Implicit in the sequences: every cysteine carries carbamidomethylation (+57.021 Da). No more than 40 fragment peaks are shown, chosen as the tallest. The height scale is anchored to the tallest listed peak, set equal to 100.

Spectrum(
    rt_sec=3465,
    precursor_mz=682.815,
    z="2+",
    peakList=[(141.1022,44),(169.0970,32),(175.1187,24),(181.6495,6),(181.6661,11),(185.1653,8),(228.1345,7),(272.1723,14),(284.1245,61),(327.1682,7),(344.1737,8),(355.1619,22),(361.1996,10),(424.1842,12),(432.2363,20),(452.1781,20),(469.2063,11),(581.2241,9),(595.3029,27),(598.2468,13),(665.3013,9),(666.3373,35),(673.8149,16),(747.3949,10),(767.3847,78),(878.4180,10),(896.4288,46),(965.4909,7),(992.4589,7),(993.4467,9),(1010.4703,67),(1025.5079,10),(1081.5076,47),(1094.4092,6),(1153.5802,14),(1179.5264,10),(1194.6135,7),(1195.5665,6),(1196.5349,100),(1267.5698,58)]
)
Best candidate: PADANETAYAWR (99%)
Modifications: none
Chemical formula: C60H85N17O20
Cleavages seen: 11 of 11
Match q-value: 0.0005
Source protein: Transketolase (tkt, P9WG25)
Observed mass: 1363.615 Da
Residues the ladder does not order: none
Peak annotations: a2 = 141.1022 | b2 = 169.0970 | y1 = 175.1187 | b3 = 284.1245 | a4 = 327.1682 | y2-17 = 344.1737 | b4 = 355.1619 | y2 = 361.1996 | y3 = 432.2363 | b5-17 = 452.1781 | b5 = 469.2063 | b6-17 = 581.2241 | y4 = 595.3029 | b6 = 598.2468 | y5 = 666.3373 | precursor-18(2+) = 673.8149 | y6 = 767.3847 | y7-18 = 878.4180 | y7 = 896.4288 | y8-18 = 992.4589 | y8-17 = 993.4467 | y8 = 1010.4703 | y9 = 1081.5076 | y10 = 1196.5349 | y11 = 1267.5698

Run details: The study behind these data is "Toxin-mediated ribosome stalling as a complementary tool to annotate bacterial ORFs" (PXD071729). The sample was sourced from Mycobacterium tuberculosis H37Rv. The digest was prepared with trypsin. Data were collected on Orbitrap Eclipse.